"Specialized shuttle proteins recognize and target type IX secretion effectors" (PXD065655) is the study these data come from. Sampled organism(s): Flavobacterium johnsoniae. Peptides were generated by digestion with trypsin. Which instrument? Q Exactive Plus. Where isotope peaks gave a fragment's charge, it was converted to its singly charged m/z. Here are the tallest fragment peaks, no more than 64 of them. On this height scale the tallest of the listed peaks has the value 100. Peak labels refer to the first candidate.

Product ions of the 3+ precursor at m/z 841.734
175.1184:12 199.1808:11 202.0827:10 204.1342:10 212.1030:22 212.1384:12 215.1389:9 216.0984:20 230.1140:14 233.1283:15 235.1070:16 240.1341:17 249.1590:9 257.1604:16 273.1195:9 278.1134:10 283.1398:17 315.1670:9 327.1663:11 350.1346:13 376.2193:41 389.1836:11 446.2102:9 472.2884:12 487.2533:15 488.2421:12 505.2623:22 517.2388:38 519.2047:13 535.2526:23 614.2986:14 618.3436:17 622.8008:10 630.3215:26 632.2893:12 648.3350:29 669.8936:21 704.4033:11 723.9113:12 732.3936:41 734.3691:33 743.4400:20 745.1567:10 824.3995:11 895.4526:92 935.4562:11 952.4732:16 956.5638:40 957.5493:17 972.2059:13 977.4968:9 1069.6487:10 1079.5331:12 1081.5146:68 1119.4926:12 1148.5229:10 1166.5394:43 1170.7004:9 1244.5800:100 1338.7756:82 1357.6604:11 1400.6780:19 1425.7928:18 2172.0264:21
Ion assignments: {"376.22": "y3", "505.26": "y4", "618.34": "y5", "732.39": "y6", "895.45": "y7", "1081.51": "y8", "1244.58": "y9", "622.80": "y9^2+", "1357.66": "y10", "230.11": "b3", "535.25": "b6", "648.34": "b7", "1166.54": "b12", "257.16": "y2-H2O", "487.25": "y4-H2O", "488.24": "y4-NH3", "212.10": "b3-H2O", "283.14": "b4-H2O", "446.21": "b5-H2O", "517.24": "b6-H2O", "630.32": "b7-H2O", "1148.52": "b12-H2O", "216.10": "int. TN", "235.11": "int. AY", "278.11": "int. YN", "350.13": "int. YE(cam)"}
ID: AGTAYAISTNTDIYE(cam)YNLETQK (confidence 0.70)
Neutral mass: 2522.180 Da